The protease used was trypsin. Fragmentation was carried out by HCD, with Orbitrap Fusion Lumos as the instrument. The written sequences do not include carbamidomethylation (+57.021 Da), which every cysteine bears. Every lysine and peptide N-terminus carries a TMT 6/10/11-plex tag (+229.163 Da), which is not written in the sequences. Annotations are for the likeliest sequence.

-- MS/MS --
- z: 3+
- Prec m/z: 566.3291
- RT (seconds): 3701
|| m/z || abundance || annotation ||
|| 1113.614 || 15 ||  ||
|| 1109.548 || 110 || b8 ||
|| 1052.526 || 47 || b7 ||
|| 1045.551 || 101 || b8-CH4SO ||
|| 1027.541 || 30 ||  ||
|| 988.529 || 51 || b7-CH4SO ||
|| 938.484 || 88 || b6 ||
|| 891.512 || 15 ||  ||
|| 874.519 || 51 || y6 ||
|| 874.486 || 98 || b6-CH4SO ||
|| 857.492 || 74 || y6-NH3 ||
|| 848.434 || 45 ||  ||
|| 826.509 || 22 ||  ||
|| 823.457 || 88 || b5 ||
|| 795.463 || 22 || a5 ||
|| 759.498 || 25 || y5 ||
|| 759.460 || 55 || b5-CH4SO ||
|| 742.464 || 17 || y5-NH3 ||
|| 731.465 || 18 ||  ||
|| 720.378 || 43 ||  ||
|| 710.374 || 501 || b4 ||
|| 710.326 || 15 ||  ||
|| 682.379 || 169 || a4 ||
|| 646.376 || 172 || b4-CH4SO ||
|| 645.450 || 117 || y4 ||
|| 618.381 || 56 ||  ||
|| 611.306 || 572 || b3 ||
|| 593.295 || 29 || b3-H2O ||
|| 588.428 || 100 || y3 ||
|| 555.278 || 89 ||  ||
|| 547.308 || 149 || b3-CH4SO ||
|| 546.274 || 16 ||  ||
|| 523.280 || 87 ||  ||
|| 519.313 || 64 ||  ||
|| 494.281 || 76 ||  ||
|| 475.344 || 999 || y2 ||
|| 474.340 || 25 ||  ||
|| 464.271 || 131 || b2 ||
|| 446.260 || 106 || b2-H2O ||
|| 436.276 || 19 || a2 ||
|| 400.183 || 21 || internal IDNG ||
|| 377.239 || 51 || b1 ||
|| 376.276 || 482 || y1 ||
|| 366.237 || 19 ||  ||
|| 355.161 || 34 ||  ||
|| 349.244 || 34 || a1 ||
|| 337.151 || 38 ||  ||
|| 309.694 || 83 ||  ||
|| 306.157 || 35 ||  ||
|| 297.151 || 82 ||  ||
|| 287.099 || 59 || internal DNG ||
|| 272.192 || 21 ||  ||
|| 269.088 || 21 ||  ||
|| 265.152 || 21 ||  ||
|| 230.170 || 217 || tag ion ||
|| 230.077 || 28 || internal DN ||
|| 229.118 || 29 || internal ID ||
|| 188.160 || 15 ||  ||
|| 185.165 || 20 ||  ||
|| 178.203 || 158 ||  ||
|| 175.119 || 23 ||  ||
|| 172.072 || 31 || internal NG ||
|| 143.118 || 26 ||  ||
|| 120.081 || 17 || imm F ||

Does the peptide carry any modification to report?
Yes, the peptide has oxidation on M3.

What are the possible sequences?
FSM[Oxidation]VIDNGIVK (firm, 99%)

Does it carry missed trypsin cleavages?
Count: 0.